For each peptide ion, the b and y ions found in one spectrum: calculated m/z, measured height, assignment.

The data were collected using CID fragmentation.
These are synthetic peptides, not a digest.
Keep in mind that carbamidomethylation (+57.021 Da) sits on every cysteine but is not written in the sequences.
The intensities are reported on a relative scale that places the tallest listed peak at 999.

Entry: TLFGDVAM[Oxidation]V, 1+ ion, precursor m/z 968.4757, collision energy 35
336.159 75 y3
362.207 10 b3
419.229 43 b4
435.227 99 y4
534.256 129 b5
550.254 53 y5
607.276 234 y6
633.324 470 b6
704.361 538 b7
754.344 999 y7
851.397 735 b8
867.428 14 y8

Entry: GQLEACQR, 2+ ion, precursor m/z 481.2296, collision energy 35
175.119 139 y1
186.087 271 b2
299.171 275 b3
303.178 63 y2
332.148 5 y5^2+
388.690 253 y6^2+
428.214 207 b4
452.719 282 y7^2+
463.208 999 y3
499.251 251 b5
534.245 332 y4
659.282 65 b6
663.288 547 y5
776.372 683 y6
787.340 162 b7

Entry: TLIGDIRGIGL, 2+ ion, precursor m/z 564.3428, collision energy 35
189.123 104 y2
215.139 410 b2
258.169 4 y5^2+
302.207 19 y3
328.223 125 b3
359.229 51 y4
385.232 61 b7^2+
385.245 61 b4
413.743 21 b8^2+
457.277 999 y9^2+
470.285 169 b9^2+
498.795 494 b10^2+
500.271 160 b5
513.819 65 y10^2+
515.330 74 y5
613.356 39 b6
628.414 100 y6
743.441 103 y7
769.457 164 b7
800.462 795 y8
826.478 36 b8
913.547 786 y9
939.562 385 b9
996.584 70 b10
1026.631 7 y10

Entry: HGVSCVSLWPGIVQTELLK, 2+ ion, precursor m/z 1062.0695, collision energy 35
373.281 12 y3
381.188 11 b4
502.324 14 y4
541.219 23 b5
549.332 19 y10^2+
562.271 5 b10^2+
603.371 30 y5
640.287 94 b6
642.372 11 y11^2+
647.324 8 b12^2+
696.858 14 b13^2+
727.319 43 b7
731.430 52 y6
742.430 18 y13^2+
760.888 5 b14^2+
791.964 7 y14^2+
811.411 27 b15^2+
830.498 107 y7
840.403 248 b8
875.933 27 b16^2+
915.495 34 y16^2+
932.475 60 b17^2+
943.582 27 y8
989.017 47 b18^2+
993.540 24 y18^2+
1000.604 59 y9
1026.483 918 b9
1097.656 999 y10
1123.535 30 b10
1180.557 21 b11
1283.736 398 y11
1293.641 102 b12
1392.709 75 b13
1396.820 69 y12
1483.852 195 y13
1520.768 32 b14
1582.920 40 y14
1621.816 15 b15
1742.951 16 y15
1750.858 19 b16
1829.983 57 y16
1863.942 34 b17
1929.051 22 y17
1977.026 14 b18
1986.073 4 y18